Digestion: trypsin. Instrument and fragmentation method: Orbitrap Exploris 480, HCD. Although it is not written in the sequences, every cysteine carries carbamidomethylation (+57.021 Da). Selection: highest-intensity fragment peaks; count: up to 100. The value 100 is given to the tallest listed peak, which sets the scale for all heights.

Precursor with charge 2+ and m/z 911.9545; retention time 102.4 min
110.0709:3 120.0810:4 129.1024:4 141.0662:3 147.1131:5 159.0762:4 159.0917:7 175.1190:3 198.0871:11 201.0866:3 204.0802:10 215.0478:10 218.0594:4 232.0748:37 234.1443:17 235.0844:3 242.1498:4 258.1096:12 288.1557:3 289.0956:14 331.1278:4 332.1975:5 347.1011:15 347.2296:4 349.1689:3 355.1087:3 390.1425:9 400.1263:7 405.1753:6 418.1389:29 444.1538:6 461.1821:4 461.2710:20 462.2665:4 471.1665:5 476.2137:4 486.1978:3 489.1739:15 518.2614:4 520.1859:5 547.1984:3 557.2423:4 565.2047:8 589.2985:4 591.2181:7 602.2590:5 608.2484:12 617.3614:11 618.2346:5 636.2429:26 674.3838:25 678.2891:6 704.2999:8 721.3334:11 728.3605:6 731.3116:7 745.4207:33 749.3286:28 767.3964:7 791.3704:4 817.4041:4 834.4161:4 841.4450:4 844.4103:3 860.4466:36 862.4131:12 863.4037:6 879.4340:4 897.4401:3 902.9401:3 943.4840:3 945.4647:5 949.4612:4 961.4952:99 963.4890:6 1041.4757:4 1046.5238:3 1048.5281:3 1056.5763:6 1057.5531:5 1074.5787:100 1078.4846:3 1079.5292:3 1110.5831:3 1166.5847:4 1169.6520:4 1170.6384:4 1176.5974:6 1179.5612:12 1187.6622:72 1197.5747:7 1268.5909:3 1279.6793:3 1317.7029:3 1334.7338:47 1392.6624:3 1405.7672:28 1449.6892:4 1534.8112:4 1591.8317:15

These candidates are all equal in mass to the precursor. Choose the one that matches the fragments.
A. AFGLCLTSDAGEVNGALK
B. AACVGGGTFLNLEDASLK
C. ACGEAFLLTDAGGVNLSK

Final answer: C, ACGEAFLLTDAGGVNLSK. Match counts for b and y ions: 1 for A, 2 for B and 23 for C.

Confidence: 0.99
Fragment assignments:
Imm-F	120.0810
y1-H2O	129.1024
y1	147.1131
internal EA	201.0866
a2	204.0802
internal CG	218.0594
b2	232.0748
y2	234.1443
internal GEA	258.1096
b3	289.0956
internal AFL	332.1975
internal CGE	347.1011
y3	347.2296
a4	390.1425
b4-H2O	400.1263
internal GEAF	405.1753
b4	418.1389
a5	461.1821
y4	461.2710
b5-H2O	471.1665
b5	489.1739
a6	608.2484
y6	617.3614
b6-H2O	618.2346
b6	636.2429
y7	674.3838
a7	721.3334
b7-H2O	731.3116
y8	745.4207
b7	749.3286
a8	834.4161
y9	860.4466
b8	862.4131
parent-H2O++	902.9401
y10-H2O	943.4840
y10	961.4952
y11-H2O	1056.5763
y11-NH3	1057.5531
y11	1074.5787
b10	1078.4846
y12-H2O	1169.6520
y12-NH3	1170.6384
y12	1187.6622
y13-NH3	1317.7029
y13	1334.7338
y14	1405.7672
y15	1534.8112
y16	1591.8317